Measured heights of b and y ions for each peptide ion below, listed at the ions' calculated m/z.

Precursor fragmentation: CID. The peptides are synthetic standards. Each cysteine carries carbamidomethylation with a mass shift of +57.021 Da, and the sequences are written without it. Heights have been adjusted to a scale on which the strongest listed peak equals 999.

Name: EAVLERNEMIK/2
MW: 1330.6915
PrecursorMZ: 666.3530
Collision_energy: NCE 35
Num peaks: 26
201.087 28 b2+
260.197 139 y2+
300.155 83 b3+
391.237 222 y3+
395.716 55 y6++
406.717 28 b7++
460.237 139 y7++
471.238 83 b8++
516.779 250 y8++
520.280 111 y4+
536.758 83 b9++
542.282 55 b5+
566.313 222 y9++
593.300 139 b10++
601.832 361 y10++
634.323 500 y5+
698.383 83 b6+
790.424 250 y6+
812.426 83 b7+
919.467 194 y7+
941.469 444 b8+
1032.551 194 y8+
1072.509 860 b9+
1131.619 55 y9+
1185.593 999 b10+
1202.656 83 y10+

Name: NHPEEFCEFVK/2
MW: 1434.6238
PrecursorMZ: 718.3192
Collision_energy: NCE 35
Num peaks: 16
252.109 270 b2+
393.250 20 y3+
522.292 20 y4+
592.768 190 y9++
595.732 20 b9++
607.247 20 b5+
661.298 70 y10++
682.323 20 y5+
754.315 10 b6+
829.391 40 y6+
958.434 40 y7+
1043.389 40 b8+
1087.476 30 y8+
1184.529 999 y9+
1190.457 30 b9+
1289.526 40 b10+

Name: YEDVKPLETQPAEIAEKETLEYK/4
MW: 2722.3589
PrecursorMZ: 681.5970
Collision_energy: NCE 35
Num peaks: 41
293.113 120 b2+
310.176 50 y2+
408.140 50 b3+
423.224 10 b7++
455.748 10 y7++
487.745 10 b8++
507.209 150 b4+
520.269 10 y8++
538.269 30 b9++
550.286 20 y14+++
552.303 20 y4+
583.968 50 y15+++
602.298 150 b10++
612.330 70 y10++
626.983 10 y16+++
635.304 30 b5+
650.825 10 b11++
653.350 110 y5+
664.677 40 y17+++
691.013 20 b18+++
697.028 40 y18+++
712.369 40 y12++
739.727 90 y19+++
760.896 999 y13++
762.390 360 b20+++
772.749 90 y20+++
782.393 20 y6+
805.404 210 b21+++
807.406 10 b14++
811.092 989 y21+++
824.925 50 y14++
845.440 20 b7+
854.106 110 y22+++
875.449 80 y15++
939.970 20 y16++
974.483 90 b8+
1036.015 20 b18++
1045.039 60 y18++
1075.531 20 b9+
1143.081 10 b20++
1203.589 40 b10+

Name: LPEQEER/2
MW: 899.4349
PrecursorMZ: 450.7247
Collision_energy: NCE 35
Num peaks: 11
175.119 20 y1+
211.144 30 b2+
304.162 100 y2+
340.187 20 b3+
394.183 999 y6++
433.204 40 y3+
561.263 60 y4+
597.288 50 b5+
690.305 140 y5+
726.330 10 b6+
787.358 90 y6+

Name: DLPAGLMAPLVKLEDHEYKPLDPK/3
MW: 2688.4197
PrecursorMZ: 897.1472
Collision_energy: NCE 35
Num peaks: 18
454.230 49 b5+
563.798 49 y9++
567.314 73 b6+
569.329 24 y5+
698.354 24 b7+
769.391 49 b8+
860.488 122 y7+
961.025 146 y16++
997.009 195 b18++
1061.056 73 b19++
1062.064 366 y18++
1109.583 804 b20++
1118.606 73 y19++
1147.117 219 y20++
1166.125 73 b21++
1182.635 98 y21++
1223.638 999 b22++
1231.162 195 y22++

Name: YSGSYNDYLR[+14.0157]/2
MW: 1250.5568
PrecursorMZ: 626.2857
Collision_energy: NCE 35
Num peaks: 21
189.135 50 y1+
251.103 240 b2+
302.219 140 y2+
308.124 90 b3+
395.156 110 b4+
429.211 60 y6++
465.282 250 y3+
472.727 10 y7++
501.238 140 y8++
544.754 240 y9++
558.219 90 b5+
580.309 260 y4+
672.262 40 b6+
694.352 609 y5+
787.289 100 b7+
857.415 599 y6+
944.447 250 y7+
950.353 40 b8+
1001.469 999 y8+
1063.437 60 b9+
1088.501 200 y9+

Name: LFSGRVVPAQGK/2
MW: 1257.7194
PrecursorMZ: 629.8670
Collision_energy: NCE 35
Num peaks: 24
204.134 60 y2+
261.160 20 b2+
300.179 10 y6++
332.193 30 y3+
403.230 50 y4+
428.756 10 b8++
456.275 10 y9++
464.274 20 b9++
499.791 40 y10++
500.283 719 y5+
528.303 20 b10++
556.814 20 b11++
561.314 40 b5+
573.325 60 y11++
599.351 90 y6+
660.383 30 b6+
698.420 30 y7+
759.451 999 b7+
856.504 30 b8+
911.542 20 y9+
927.541 170 b9+
998.574 100 y10+
1055.600 210 b10+
1112.621 90 b11+

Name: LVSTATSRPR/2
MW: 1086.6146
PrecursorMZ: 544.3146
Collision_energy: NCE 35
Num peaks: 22
175.119 90 y1+
213.160 210 b2+
272.172 380 y2+
300.192 100 b3+
344.198 70 y6++
394.722 260 y7++
401.239 10 b4+
408.732 20 b8++
428.273 100 y3+
438.238 999 y8++
457.259 40 b9++
472.277 60 b5+
487.773 340 y9++
515.305 220 y4+
573.324 30 b6+
616.353 410 y5+
687.390 210 y6+
788.437 180 y7+
816.457 569 b8+
875.469 549 y8+
913.510 120 b9+
974.538 30 y9+

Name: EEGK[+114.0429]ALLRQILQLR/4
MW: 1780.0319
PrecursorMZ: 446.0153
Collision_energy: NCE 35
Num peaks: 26
175.119 10 y1+
208.634 20 y3++
265.176 50 y4++
279.630 10 b4++
288.203 140 y2+
315.148 60 b5++
321.719 10 y5++
347.229 40 y8+++
371.690 70 b6++
384.924 170 y9+++
408.603 210 y10+++
416.262 949 y3+
418.238 90 b10+++
428.232 20 b7++
455.933 80 b11+++
463.798 120 y7++
489.316 20 y11+++
498.619 50 b12+++
508.323 100 y12+++
520.340 999 y8++
529.346 130 y4+
570.312 20 b9++
576.882 230 y9++
612.401 230 y10++
626.854 140 b10++
683.396 20 b11++

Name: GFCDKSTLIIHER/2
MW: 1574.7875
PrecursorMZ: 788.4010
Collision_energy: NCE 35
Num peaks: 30
304.162 62 y2+
365.128 114 b3+
398.668 21 b7++
441.220 385 y3+
455.210 10 b8++
480.155 135 b4+
484.780 10 y8++
511.752 94 b9++
548.827 260 y9++
554.305 603 y4+
606.341 42 y10++
608.250 83 b5+
636.824 10 b11++
667.389 375 y5+
686.356 427 y11++
695.282 135 b6+
701.345 21 b12++
759.890 52 y12++
780.473 364 y6+
796.329 10 b7+
881.520 416 y7+
909.413 135 b8+
968.552 999 y8+
1022.498 208 b9+
1096.647 250 y9+
1135.582 208 b10+
1211.674 156 y10+
1272.641 73 b11+
1371.705 10 y11+
1401.683 114 b12+

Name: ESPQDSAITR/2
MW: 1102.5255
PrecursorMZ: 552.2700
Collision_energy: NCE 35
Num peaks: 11
175.119 20 y1+
276.167 190 y2+
389.251 130 y3+
444.233 999 y8++
460.288 110 y4+
487.749 20 y9++
547.320 70 y5+
644.252 40 b6+
662.347 130 y6+
790.405 20 y7+
887.458 40 y8+

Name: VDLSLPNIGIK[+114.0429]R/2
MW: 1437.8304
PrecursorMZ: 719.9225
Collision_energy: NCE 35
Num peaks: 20
215.103 10 b2+
328.187 20 b3+
415.219 40 b4+
417.257 50 y2+
456.275 100 y7++
512.817 50 y8++
528.303 120 b5+
530.341 20 y3+
556.333 40 y9++
587.362 150 y4+
612.875 150 y10++
670.388 20 y11++
700.446 40 y5+
814.489 20 y6+
852.483 30 b8+
911.542 999 y7+
1022.588 20 b10+
1024.626 60 y8+
1111.658 30 y9+
1264.726 20 b11+

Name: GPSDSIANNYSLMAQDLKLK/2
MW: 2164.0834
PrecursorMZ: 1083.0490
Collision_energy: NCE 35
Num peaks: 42
357.140 140 b4+
388.292 100 y3+
444.173 30 b5+
501.376 440 y4+
557.257 100 b6+
573.831 70 y10++
616.403 210 y5+
628.294 130 b7+
655.363 20 y11++
712.384 20 y12++
742.337 90 b8+
744.461 270 y6+
769.406 60 y13++
804.924 80 y14++
815.499 689 y7+
856.380 100 b9+
861.466 150 y15++
904.982 999 y16++
946.539 739 y8+
953.454 100 b18++
962.496 310 y17++
1006.012 210 y18++
1009.996 160 b19++
1019.443 300 b10+
1054.538 90 y19++
1059.623 430 y9+
1106.475 50 b11+
1146.655 909 y10+
1219.559 100 b12+
1309.718 569 y11+
1350.599 140 b13+
1421.637 100 b14+
1423.761 529 y12+
1537.804 609 y13+
1549.695 90 b15+
1608.841 869 y14+
1664.722 370 b16+
1721.925 70 y15+
1777.806 110 b17+
1808.958 50 y16+
1905.901 60 b18+
1923.984 20 y17+

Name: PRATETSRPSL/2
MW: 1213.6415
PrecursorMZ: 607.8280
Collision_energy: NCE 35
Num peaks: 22
219.134 200 y2+
254.161 200 b2+
316.187 266 y3+
325.198 67 b3+
426.246 100 b4+
445.733 67 y8++
450.238 966 b8++
472.288 100 y4+
481.251 67 y9++
498.765 133 b9++
542.281 999 b10++
555.289 599 b5+
559.320 566 y5+
656.336 100 b6+
660.367 500 y6+
743.368 100 b7+
789.410 67 y7+
890.458 233 y8+
899.469 67 b8+
961.495 699 y9+
996.522 166 b9+
1083.554 67 b10+